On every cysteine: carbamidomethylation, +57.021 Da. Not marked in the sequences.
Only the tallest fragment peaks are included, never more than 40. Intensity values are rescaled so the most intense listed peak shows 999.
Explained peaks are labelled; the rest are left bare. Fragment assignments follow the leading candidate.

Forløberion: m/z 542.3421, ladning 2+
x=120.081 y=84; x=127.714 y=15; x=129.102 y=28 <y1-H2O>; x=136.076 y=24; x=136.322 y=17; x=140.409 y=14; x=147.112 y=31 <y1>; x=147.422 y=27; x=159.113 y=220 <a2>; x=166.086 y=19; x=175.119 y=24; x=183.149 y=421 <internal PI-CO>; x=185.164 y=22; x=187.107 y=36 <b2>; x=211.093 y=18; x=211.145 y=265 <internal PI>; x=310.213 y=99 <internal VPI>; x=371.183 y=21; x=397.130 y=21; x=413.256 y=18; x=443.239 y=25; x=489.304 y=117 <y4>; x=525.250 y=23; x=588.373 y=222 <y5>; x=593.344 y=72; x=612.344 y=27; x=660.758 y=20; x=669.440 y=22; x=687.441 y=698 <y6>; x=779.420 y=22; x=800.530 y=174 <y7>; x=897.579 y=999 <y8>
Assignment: SVPIVVTQIK
Confidence: 0.99
Other candidates: n/a
Elemental formula: C50H90N12O14
Calculated mass: 1082.6699 Da
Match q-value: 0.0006

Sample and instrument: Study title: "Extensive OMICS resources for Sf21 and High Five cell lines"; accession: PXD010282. The study's record names Spodoptera frugiperda and Trichoplusia ni. Recorded for this sample: strain: High Five; material: cells; extract: tryptic peptides, high pH reversed-phase prefractionated; method: MaxQuant Andromeda peak list, HCD FTMS. Enzyme used for proteolysis: trypsin. Charge deconvolution was applied to those fragments whose charge was readable.